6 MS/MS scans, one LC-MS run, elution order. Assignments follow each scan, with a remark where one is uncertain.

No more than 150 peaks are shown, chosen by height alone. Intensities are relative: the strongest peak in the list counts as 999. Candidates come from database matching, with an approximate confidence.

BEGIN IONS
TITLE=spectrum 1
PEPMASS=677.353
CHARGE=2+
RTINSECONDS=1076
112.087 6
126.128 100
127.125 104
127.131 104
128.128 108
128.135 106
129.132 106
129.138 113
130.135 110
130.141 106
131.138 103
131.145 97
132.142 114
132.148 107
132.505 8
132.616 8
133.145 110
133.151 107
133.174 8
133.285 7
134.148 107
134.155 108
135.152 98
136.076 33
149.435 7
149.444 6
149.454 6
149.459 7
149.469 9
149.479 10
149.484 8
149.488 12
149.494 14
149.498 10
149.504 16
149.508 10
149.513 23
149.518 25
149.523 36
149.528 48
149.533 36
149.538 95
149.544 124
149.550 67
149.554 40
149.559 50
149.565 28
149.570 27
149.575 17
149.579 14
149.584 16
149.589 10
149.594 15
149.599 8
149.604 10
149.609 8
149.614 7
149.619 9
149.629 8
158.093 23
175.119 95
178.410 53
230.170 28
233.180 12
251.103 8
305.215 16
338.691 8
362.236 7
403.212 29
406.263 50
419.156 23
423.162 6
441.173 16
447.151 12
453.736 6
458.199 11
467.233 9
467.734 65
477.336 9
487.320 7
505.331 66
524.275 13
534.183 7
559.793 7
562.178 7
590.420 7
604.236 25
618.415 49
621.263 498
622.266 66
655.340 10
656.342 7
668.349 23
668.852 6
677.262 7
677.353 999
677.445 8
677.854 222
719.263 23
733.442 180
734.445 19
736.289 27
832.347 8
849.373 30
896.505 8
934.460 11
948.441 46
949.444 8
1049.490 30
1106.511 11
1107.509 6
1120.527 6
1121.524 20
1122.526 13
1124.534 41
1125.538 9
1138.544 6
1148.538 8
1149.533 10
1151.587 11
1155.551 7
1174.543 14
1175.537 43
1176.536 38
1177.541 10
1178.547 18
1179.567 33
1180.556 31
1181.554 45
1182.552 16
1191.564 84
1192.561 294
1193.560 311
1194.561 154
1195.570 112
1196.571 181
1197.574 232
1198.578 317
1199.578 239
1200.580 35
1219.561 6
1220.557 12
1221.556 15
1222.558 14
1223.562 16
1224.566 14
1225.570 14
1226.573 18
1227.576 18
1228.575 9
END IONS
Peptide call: [+304.2071]-TVIDYN[-17.0265]GER (leaning, 70%) / something unlisted (doubtful, 30%)
Peak labels: 112.087 imm. R-NH3, 126.128 reporter, 127.125 reporter, 127.131 reporter, 128.128 reporter, 128.135 reporter, 129.132 reporter, 129.138 reporter, 130.135 reporter, 130.141 reporter, 131.138 reporter, 131.145 reporter, 132.142 reporter, 132.148 reporter, 133.145 reporter, 133.151 reporter, 134.148 reporter, 134.155 reporter, 135.152 reporter, 136.076 imm. Y, 158.093 y1-NH3, 175.119 y1, 305.215 cleaved tag, 406.263 b1, 441.173 y4-NH3, 447.151 int(YN[-17.0265]GE), 458.199 y4, 477.336 a2, 487.320 b2-H2O, 505.331 b2, 590.420 a3, 604.236 y5-NH3, 618.415 b3, 621.263 y5, 622.266 y5 iso1, 668.349 p-H2O^2, 668.852 p-H2O^2 iso1, 677.353 p^2, 677.854 p^2 iso1, 719.263 y6-NH3, 733.442 b4, 734.445 b4 iso1, 736.289 y6, 832.347 y7-NH3, 849.373 y7, 896.505 b5, 948.441 y8, 949.444 y8 iso1

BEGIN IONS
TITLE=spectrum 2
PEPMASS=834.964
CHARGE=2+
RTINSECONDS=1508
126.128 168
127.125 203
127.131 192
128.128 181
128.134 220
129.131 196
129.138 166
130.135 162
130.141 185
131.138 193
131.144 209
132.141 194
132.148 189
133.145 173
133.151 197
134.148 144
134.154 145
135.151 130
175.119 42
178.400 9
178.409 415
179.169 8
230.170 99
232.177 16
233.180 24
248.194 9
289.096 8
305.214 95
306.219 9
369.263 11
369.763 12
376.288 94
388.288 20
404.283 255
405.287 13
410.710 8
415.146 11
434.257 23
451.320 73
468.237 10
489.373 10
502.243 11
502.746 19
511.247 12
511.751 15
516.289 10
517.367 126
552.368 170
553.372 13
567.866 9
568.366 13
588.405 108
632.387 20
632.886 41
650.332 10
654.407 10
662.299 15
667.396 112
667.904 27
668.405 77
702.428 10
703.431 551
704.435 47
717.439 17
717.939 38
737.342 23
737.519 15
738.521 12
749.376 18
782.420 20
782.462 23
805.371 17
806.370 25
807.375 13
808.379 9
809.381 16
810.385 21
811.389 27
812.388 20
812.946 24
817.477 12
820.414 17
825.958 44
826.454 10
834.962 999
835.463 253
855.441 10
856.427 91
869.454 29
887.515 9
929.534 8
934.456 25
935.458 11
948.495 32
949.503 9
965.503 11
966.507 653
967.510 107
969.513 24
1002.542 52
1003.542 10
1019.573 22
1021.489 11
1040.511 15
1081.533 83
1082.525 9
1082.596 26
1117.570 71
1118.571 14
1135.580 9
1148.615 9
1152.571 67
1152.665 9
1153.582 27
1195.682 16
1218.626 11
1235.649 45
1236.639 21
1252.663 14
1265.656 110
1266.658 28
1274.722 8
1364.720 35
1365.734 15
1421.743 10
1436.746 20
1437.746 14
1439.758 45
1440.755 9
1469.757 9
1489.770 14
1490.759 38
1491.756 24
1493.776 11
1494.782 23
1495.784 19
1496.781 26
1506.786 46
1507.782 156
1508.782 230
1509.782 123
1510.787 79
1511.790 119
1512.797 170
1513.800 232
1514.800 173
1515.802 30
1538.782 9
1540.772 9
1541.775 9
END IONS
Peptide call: [+304.2071]-VLADPSDDTK[+304.2071] (fairly confident, 90%)
Theoretical neutral mass: 1667.9227 Da | Matched intensity: 58%
Peak labels: 126.128 reporter, 127.125 reporter, 127.131 reporter, 128.128 reporter, 128.134 reporter, 129.131 reporter, 129.138 reporter, 130.135 reporter, 130.141 reporter, 131.138 reporter, 131.144 reporter, 132.141 reporter, 132.148 reporter, 133.145 reporter, 133.151 reporter, 134.148 reporter, 134.154 reporter, 135.151 reporter, 305.214 cleaved tag, 306.219 cleaved tag iso1, 376.288 a1, 404.283 b1, 405.287 b1 iso1, 415.146 int(DPSD), 451.320 y1, 489.373 a2, 517.367 b2, 552.368 y2, 553.372 y2 iso1, 588.405 b3, 667.396 y3, 668.405 y3 iso1, 703.431 b4, 704.435 b4 iso1, 782.420 y4, 825.958 p-H2O^2, 826.454 p-H2O^2 iso1, 869.454 y5, 887.515 b6, 948.495 y6-H2O, 949.503 y6-H2O iso1, 966.507 y6, 967.510 y6 iso1, 1002.542 b7, 1003.542 b7 iso1, 1081.533 y7, 1117.570 b8, 1118.571 b8 iso1, 1152.571 y8, 1153.582 y8 iso1, 1218.626 b9, 1265.656 y9, 1266.658 y9 iso1

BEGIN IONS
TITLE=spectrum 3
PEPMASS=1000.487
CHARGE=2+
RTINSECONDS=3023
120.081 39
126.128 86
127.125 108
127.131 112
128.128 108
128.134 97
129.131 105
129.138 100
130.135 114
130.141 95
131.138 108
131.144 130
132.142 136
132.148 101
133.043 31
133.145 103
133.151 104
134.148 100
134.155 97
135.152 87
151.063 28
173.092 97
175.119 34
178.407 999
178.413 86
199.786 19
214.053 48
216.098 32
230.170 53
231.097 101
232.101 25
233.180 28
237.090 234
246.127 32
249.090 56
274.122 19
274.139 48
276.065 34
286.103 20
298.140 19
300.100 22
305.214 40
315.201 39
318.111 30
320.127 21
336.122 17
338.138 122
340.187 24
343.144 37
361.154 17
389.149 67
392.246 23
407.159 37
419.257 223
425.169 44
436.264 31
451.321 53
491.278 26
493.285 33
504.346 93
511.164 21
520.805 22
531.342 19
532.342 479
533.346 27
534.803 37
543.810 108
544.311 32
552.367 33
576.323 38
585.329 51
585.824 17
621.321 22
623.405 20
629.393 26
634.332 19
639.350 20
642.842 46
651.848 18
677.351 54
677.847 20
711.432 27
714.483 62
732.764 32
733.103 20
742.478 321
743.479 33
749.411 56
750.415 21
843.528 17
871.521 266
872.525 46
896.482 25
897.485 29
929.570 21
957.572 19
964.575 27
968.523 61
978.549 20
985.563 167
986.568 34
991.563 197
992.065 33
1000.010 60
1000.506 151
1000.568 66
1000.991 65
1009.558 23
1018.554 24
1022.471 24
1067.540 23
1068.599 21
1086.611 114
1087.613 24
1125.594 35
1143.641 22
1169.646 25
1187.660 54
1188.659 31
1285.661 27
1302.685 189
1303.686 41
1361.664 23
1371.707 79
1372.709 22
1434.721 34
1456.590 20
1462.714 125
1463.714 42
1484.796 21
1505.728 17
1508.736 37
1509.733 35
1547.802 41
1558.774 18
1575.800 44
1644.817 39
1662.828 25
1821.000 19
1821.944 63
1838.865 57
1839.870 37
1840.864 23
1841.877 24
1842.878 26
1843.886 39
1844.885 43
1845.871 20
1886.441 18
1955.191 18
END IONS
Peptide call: [+304.2071]-NLPIENTTDC[+57.0215]LSTM[+15.9949]A (confident, 99%)
Theoretical neutral mass: 1998.9563 Da | Matched intensity: 58% | From protein: CYFIP-related Rac1 interactor B (CYRIB, Q9NUQ9)
Peak labels: 126.128 reporter, 127.125 reporter, 127.131 reporter, 128.128 reporter, 128.134 reporter, 129.131 reporter, 129.138 reporter, 130.135 reporter, 130.141 reporter, 131.138 reporter, 131.144 reporter, 132.142 reporter, 132.148 reporter, 133.043 imm. C(cam), 133.145 reporter, 133.151 reporter, 134.148 reporter, 134.155 reporter, 135.152 reporter, 173.092 y2-CH4SO, 216.098 int(NT), 237.090 y2, 246.127 int(C[+57.0215]L-CO), 249.090 int(TM[+15.9949]), 274.122 int(C[+57.0215]L), 274.139 y3-CH4SO, 276.065 int(DC[+57.0215]), 305.214 cleaved tag, 318.111 int(STM[+15.9949]-H2O), 320.127 y3-H2O, 336.122 int(STM[+15.9949]), 338.138 y3, 340.187 int(PIE), 343.144 int(C[+57.0215]LS-H2O), 361.154 int(C[+57.0215]LS), 389.149 int(DC[+57.0215]L), 407.159 y4-H2O, 419.257 b1, 425.169 y4, 504.346 a2, 532.342 b2, 533.346 b2 iso1, 629.393 b3, 714.483 a4, 742.478 b4, 743.479 b4 iso1, 843.528 a5, 871.521 b5, 872.525 b5 iso1, 957.572 a6, 985.563 b6, 986.568 b6 iso1, 1068.599 b7-H2O, 1086.611 b7, 1087.613 b7 iso1, 1169.646 b8-H2O, 1187.660 b8, 1188.659 b8 iso1, 1285.661 b9-NH3, 1302.685 b9, 1303.686 b9 iso1, 1434.721 a10, 1462.714 b10, 1463.714 b10 iso1, 1547.802 a11, 1558.774 b11-NH3, 1575.800 b11, 1644.817 b12-H2O, 1662.828 b12

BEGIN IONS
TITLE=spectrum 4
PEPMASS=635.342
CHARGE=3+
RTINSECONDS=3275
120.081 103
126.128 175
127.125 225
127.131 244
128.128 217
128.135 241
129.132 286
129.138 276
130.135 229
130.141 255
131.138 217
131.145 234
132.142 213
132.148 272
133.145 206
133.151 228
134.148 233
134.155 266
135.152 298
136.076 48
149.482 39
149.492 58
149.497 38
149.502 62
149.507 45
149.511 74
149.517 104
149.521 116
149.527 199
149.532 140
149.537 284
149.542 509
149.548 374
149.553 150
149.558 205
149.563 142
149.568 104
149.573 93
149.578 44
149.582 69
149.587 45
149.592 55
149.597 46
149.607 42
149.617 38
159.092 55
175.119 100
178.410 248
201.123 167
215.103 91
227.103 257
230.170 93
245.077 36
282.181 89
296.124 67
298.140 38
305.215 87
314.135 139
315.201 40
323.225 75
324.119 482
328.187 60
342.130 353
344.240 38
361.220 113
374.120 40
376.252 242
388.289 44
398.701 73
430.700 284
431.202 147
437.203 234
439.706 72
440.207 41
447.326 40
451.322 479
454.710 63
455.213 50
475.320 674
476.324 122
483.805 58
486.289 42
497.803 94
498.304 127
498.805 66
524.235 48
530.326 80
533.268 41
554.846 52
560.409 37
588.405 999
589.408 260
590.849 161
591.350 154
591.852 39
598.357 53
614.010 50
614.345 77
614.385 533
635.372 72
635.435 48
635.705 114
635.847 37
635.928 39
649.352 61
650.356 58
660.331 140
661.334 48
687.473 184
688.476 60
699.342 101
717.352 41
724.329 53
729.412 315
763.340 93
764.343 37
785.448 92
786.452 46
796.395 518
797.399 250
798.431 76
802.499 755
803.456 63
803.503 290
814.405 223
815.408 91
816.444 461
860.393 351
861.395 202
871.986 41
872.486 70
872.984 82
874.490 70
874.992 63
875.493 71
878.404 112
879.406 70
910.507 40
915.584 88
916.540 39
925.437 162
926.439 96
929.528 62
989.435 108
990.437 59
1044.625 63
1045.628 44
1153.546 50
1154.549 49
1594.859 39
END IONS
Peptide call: no confident match

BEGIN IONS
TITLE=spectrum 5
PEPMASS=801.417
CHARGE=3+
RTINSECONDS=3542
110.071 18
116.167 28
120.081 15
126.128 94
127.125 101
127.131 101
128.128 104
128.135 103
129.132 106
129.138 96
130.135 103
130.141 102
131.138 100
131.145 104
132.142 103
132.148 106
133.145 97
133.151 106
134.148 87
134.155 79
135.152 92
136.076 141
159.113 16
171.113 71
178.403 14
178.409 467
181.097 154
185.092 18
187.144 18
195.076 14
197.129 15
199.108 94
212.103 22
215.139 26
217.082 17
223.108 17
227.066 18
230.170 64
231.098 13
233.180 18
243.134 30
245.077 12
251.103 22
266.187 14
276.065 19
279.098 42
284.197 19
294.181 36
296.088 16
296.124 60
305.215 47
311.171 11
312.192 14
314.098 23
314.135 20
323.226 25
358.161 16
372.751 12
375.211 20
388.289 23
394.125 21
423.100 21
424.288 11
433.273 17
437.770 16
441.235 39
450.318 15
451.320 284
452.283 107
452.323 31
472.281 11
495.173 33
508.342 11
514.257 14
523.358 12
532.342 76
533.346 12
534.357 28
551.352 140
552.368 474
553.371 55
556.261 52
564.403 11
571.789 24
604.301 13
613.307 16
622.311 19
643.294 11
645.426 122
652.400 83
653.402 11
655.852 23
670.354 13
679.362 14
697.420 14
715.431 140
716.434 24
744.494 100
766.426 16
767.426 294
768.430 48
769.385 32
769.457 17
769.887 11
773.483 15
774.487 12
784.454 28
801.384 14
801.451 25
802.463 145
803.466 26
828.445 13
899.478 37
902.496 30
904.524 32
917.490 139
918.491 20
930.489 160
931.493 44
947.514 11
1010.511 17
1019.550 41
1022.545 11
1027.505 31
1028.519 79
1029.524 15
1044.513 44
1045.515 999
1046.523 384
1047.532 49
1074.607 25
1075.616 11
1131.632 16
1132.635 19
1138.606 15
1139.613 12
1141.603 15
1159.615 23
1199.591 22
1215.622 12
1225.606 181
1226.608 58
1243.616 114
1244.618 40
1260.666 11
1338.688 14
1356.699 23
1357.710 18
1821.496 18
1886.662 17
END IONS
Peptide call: [+304.2071]-FVTDYDPTIEDSYTK[+304.2071] (confident, 99%)
Theoretical neutral mass: 2401.2186 Da | Matched intensity: 78% | From protein: Ras-related protein R-Ras2 (RRAS2, P62070)
Peak labels: 120.081 imm. F, 126.128 reporter, 127.125 reporter, 127.131 reporter, 128.128 reporter, 128.135 reporter, 129.132 reporter, 129.138 reporter, 130.135 reporter, 130.141 reporter, 131.138 reporter, 131.145 reporter, 132.142 reporter, 132.148 reporter, 133.145 reporter, 133.151 reporter, 134.148 reporter, 134.155 reporter, 135.152 reporter, 136.076 imm. Y, 171.113 int(PT-CO), 181.097 int(PT-H2O), 187.144 int(TI-CO), 197.129 int(TI-H2O), 199.108 int(PT), 215.139 int(TI), 217.082 int(TD), 223.108 int(SY-CO), 227.066 int(ED-H2O), 243.134 int(IE), 245.077 int(ED), 251.103 int(SY), 279.098 int(DY), 294.181 int(PTI-H2O), 296.124 int(DPT-H2O), 305.215 cleaved tag, 312.192 int(PTI), 314.135 int(DPT), 358.161 int(IED), 394.125 int(DYD), 424.288 a1, 441.235 int(PTIE), 451.320 y1, 452.283 b1, 452.323 y1 iso1, 495.173 int(TDYD), 523.358 a2, 534.357 y2-H2O, 551.352 b2, 552.368 y2, 553.371 y2 iso1, 556.261 int(PTIED), 643.294 int(PTIEDS), 652.400 b3, 653.402 b3 iso1, 670.354 y9-H2O^2, 679.362 y9^2, 697.420 y3-H2O, 715.431 y3, 716.434 y3 iso1, 767.426 b4, 768.430 b4 iso1, 784.454 y4-H2O, 899.478 y5-H2O, 902.496 a5, 917.490 y5, 918.491 y5 iso1, 930.489 b5, 931.493 b5 iso1, 1027.505 b6-H2O, 1028.519 y6-H2O, 1029.524 y6-H2O iso1, 1045.515 b6, 1046.523 b6 iso1, 1047.532 b6 iso2, 1141.603 y7-H2O, 1159.615 y7, 1215.622 a8, 1225.606 b8-H2O, 1226.608 b8-H2O iso1, 1243.616 b8, 1244.618 b8 iso1, 1260.666 y8, 1338.688 b9-H2O, 1356.699 b9, 1357.710 b9 iso1

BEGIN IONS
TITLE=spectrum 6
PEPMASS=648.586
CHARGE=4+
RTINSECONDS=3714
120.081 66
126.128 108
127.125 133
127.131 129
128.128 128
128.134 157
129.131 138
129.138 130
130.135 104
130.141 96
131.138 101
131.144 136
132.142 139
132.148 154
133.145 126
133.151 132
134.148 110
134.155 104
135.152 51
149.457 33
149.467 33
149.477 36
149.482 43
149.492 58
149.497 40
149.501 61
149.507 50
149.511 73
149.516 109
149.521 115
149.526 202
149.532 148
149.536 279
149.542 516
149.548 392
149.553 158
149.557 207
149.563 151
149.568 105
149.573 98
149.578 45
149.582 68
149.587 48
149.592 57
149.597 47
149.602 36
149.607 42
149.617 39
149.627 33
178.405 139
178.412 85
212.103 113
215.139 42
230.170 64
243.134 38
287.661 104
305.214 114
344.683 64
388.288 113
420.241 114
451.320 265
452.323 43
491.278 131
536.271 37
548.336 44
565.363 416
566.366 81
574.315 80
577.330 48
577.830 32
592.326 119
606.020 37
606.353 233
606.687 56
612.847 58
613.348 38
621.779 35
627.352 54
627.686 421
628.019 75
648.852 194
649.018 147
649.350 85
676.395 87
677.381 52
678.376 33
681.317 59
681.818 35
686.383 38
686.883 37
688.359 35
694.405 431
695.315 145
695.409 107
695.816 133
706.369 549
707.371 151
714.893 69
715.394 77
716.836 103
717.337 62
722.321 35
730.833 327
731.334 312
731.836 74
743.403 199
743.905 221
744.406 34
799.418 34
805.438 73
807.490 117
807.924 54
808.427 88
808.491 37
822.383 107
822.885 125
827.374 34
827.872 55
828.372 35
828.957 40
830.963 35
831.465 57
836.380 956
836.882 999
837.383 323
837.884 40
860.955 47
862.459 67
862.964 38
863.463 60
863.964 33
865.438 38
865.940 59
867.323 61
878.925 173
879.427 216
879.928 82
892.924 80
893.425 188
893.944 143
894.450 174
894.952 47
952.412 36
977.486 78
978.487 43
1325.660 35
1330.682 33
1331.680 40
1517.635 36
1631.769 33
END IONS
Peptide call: no peptide assigned

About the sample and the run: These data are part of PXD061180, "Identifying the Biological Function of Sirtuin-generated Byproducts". Sample from Homo sapiens. The study asks whether O-acetyl-ADP-ribose, a byproduct of sirtuin deacetylation, and related metabolites bind proteins. HCT116 cell lysates were treated with water or each metabolite, heated over a temperature gradient, and the soluble proteome was quantified in one TMTpro multiplex using a proteome integral solubility (PISA) assay. The runs are basic reversed-phase fractions of that single multiplex. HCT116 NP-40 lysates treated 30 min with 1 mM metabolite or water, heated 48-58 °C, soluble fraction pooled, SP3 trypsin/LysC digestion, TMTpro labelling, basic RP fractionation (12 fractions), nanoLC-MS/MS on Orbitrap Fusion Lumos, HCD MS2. Conditions of this sample: strain: HCT116; material: cell lysate; extract: soluble fraction after 48-58 °C heat gradient; multiplexed treatments: water control, O-acetyl-ADP-ribose, ADP-ribose, nicotinamide, NAD, AMP (1 mM each). Enzymatic digestion was performed using trypsin. Instrument: Orbitrap Fusion Lumos, HCD.